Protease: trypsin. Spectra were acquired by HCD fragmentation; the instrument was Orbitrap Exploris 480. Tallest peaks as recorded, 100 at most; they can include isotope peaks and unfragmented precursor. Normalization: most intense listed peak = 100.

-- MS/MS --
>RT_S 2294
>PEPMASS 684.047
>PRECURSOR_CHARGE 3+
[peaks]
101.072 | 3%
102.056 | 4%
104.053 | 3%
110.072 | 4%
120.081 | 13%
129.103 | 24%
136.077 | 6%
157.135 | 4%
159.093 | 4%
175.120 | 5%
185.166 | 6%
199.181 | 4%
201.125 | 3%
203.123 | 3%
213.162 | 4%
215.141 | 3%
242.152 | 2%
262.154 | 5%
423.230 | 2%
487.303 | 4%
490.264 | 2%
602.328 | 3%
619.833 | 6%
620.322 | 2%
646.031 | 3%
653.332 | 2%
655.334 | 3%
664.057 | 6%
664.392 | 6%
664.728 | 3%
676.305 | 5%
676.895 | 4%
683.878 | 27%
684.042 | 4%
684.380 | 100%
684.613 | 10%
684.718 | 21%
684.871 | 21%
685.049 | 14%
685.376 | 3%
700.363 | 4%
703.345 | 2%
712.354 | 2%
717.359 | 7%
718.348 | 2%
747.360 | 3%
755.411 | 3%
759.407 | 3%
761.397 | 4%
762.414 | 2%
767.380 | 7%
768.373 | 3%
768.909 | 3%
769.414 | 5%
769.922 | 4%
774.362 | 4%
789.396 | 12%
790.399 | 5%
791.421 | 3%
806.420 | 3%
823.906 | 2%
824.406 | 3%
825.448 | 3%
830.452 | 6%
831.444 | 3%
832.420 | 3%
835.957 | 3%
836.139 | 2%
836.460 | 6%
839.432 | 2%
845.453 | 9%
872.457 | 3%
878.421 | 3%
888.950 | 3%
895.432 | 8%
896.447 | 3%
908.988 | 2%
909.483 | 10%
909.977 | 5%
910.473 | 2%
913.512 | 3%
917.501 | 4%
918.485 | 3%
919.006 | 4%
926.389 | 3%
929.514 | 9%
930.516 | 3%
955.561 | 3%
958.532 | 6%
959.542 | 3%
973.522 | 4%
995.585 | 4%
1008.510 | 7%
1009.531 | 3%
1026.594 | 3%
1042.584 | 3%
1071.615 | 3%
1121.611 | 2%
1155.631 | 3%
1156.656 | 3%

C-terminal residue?
R (arginine).

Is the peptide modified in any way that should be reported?
Yes, it is modified: oxidation on M5.

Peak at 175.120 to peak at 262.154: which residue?
The match is serine (S): gap 87.034, residue mass 87.032.

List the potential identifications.
- IIDKM[Oxidation]AAAVILQNYLDSR	90%

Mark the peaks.
175.120 -> y1 | 262.154 -> y2 | 490.264 -> y4 | 653.332 -> y5 | 767.380 -> y6 | 895.432 -> y7 | 1008.510 -> y8 | 1121.611 -> y9 | 759.407 -> b7 | 830.452 -> b8 | 929.514 -> b9 | 1042.584 -> b10 | 878.421 -> y7-17 | 602.328 -> y10-17^2 | 199.181 -> a2 | 684.042 -> precursor^3 | 242.152 -> int(AAV) | 101.072 -> imm(Q) | 104.053 -> imm(M) | 136.077 -> imm(Y) | 930.516 -> b9 isotope

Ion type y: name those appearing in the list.
y1, y2, y4, y5, y6, y7, y8 and y9.

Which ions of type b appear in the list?
b7, b8, b9 and b10.